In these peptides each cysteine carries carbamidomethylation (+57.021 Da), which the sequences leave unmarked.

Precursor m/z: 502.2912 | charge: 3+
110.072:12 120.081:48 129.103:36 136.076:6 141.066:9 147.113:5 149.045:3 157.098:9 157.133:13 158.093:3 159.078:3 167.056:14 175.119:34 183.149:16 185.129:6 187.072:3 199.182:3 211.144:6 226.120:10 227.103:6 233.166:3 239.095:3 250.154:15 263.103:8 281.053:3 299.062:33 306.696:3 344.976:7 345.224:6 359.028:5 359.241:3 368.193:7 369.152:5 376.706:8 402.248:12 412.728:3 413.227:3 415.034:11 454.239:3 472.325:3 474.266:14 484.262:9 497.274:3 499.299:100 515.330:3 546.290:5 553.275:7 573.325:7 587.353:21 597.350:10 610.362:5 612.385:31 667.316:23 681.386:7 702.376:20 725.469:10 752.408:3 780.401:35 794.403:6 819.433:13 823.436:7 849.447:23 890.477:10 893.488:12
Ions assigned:
175.119  y(1)
402.248  y(3)
499.299  y(4)
250.154  y(4)++
612.385  y(5)
306.696  y(5)++
725.469  y(6)
369.152  b(4)
553.275  b(6)
667.316  b(7)
780.401  b(8)
893.488  b(9)
158.093  y(1)-NH3
752.408  a(8)
110.072  imm(H)
Rank 1: SSGHLANILIPQVR (confident)
Modifications: none; Theoretical neutral mass: 1503.8522 Da; Error: -0.3 ppm; Share of listed intensity explained: 39%; Bond coverage: 8 of 13; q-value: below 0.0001; Organism: Paracoccus denitrificans; Order not shown by the fragments: S1-H4, L5-A6, Q12-V13
Another precursor seems to contribute: GVFDIEAVR, 2+, precursor 503.27. Ions: b(2) 157.098, y(3) 345.224, y(4) 474.266, y(5) 587.353, y(6) 702.376, y(7) 849.447

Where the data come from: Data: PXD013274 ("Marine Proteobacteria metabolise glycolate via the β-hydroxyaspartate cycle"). The biological source of the sample is Paracoccus denitrificans PD1222. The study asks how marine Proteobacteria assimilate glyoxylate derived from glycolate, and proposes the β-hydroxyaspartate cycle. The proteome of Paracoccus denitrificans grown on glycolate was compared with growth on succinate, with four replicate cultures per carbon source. Conditions of this sample: strain: PD1222; material: cells; time: mid-exponential phase; extract: SDS lysate, tryptic peptides (SP3). The peptides come from proteins digested with trypsin. What were the spectra measured on? Q Exactive.